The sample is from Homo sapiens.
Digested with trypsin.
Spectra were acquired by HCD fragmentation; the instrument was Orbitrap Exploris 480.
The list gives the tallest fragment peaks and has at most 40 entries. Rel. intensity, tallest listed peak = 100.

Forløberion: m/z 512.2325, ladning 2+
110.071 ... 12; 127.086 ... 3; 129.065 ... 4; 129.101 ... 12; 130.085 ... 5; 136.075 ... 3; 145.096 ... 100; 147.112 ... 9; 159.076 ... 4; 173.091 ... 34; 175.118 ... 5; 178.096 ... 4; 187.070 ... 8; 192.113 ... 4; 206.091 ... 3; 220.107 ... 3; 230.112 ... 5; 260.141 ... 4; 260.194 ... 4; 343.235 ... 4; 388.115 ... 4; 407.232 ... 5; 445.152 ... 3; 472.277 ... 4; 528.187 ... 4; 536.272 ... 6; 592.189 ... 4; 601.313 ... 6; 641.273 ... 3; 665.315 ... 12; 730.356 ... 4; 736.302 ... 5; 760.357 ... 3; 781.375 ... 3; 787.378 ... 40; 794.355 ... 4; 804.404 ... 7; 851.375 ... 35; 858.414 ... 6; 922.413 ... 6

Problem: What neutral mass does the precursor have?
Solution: 1022.450 Da = 2 × (m/z − 1.00728).

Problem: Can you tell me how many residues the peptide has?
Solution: It has 9 residues.

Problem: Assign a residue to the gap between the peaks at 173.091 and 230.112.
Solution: Observed 57.021, residue mass 57.021, matched to glycine (G).

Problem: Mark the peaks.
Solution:
mz,ion
147.112,y1 +K
260.194,y2 +I
407.232,y3 +M[+15.9949]
536.272,y4 +E
665.315,y5 +E
794.355,y6 +E
851.375,y7 +G
922.413,y8 +A
173.091,b2 +TA
230.112,b3 +G
129.101,y1-H2O
130.085,y1-NH3
343.235,y3-CH4SO
472.277,y4-CH4SO
601.313,y5-CH4SO
730.356,y6-CH4SO
787.378,y7-CH4SO
858.414,y8-CH4SO
145.096,a2
129.065,int(AG)
159.076,int(GE-CO)
187.070,int(GE)
445.152,int(GEEE)

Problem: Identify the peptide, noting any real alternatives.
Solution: TAGEEEM[+15.9949]IK (confidence 99%)

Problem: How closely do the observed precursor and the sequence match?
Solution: Referenced to the computed m/z of 512.2368, the error is -8.4 ppm.